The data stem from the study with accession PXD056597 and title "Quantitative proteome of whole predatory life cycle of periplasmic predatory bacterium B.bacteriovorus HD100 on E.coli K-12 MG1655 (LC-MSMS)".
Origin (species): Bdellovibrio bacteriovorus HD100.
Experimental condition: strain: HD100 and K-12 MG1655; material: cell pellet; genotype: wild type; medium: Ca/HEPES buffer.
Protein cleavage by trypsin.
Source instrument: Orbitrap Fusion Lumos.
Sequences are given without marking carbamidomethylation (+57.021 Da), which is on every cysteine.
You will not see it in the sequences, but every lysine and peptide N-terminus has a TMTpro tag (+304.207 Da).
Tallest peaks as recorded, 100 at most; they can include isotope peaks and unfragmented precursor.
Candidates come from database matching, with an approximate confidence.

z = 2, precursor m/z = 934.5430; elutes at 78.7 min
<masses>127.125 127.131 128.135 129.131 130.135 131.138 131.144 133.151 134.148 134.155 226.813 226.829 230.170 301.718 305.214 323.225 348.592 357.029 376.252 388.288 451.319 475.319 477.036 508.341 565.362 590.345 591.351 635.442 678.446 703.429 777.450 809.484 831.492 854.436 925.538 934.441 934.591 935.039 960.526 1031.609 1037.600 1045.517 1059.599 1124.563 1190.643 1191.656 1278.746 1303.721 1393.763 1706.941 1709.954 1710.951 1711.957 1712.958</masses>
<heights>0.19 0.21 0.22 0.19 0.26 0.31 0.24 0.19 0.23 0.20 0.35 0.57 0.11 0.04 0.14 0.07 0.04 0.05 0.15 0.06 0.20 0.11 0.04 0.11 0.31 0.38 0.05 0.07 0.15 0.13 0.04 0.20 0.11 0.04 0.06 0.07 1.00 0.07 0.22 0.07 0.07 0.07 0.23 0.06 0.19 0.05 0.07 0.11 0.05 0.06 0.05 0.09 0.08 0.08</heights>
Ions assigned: reporter ion (127.125) | reporter ion (127.131) | reporter ion (128.135) | reporter ion (129.131) | reporter ion (130.135) | reporter ion (131.138) | reporter ion (131.144) | reporter ion (133.151) | reporter ion (134.148) | reporter ion (134.155) | whole tag (305.214) | b1 (376.252) | y1 (451.319) | b2 (475.319) | y2 (508.341) | y3 (565.362) | b3 (590.345) | b3 isotope (591.351) | y4 (678.446) | b4 (703.429) | y5 (809.484) | b5 (831.492) | p-H2O(2+) (925.538) | b6 (960.526) | a7 (1031.609) | y7 (1037.600) | b7 (1059.599) | b8 (1190.643) | b8 isotope (1191.656) | y9 (1278.746) | b9 (1303.721) | y10 (1393.763)
Candidate sequences:
1) AVDIQEVMIGGK | 99%
Mods: only the fixed ones | Chemical formula: C70[13C]14H144N16[15N]4O24S | Error: -1.1 ppm | Matched intensity: 64% | Backbone bonds with an ion: 11 of 11 | Protein match: Adenine deaminase (ade, Q6MJY0) | Protein's organism: Bdellovibrio bacteriovorus | Measured neutral mass: 1867.071 Da | Order not shown by the fragments: none